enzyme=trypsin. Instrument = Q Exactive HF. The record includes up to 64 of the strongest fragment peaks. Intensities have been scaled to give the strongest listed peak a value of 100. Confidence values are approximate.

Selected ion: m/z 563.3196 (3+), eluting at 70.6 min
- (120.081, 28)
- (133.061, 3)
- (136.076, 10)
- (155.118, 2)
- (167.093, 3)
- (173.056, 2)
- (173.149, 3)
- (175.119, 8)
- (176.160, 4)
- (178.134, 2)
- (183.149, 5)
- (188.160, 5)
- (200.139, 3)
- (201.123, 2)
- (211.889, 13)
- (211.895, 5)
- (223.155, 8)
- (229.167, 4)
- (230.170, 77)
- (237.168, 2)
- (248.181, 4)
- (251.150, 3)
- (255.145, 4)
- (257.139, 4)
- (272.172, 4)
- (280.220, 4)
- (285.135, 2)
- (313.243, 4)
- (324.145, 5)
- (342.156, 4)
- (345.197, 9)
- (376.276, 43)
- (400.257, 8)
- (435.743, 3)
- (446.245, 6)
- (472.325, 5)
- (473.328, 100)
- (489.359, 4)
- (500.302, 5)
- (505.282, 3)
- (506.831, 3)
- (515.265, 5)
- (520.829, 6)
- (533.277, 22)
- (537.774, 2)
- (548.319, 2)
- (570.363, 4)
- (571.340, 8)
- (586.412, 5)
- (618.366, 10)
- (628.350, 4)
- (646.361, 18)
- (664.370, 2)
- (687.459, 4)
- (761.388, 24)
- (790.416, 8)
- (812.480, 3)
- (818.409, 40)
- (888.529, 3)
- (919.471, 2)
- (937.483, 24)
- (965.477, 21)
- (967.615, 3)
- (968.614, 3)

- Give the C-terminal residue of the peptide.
  Lysine, K.

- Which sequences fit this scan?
    (tmt)-DTSLN(deam)GFHIPK(tmt) - high, 99%

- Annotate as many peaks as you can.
  120.081 [immonium F], 173.056 [N(deam)G internal], 201.123 [SL internal], 223.155 [HI-CO internal], 230.170 [whole tag], 237.168 [y2++], 251.150 [HI internal], 257.139 [FH-CO internal], 285.135 [FH internal], 342.156 [GFH internal], 345.197 [b1], 376.276 [y1], 446.245 [b2], 473.328 [y2], 505.282 [a3], 515.265 [b3-H2O], 533.277 [b3], 586.412 [y3], 618.366 [a4], 628.350 [b4-H2O], 646.361 [b4], 761.388 [b5], 790.416 [a6], 818.409 [b6], 937.483 [a7], 965.477 [b7]

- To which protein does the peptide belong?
  Cytochrome P450 1A2 (Cyp1a2, P00186), residues 391 to 401.

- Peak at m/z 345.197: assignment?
  Ion: b1. m/z: 345.197. Corresponds to the first residue (D), charge 1+.

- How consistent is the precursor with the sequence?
  m/z (calc) = 563.3188; error = +1.4 ppm.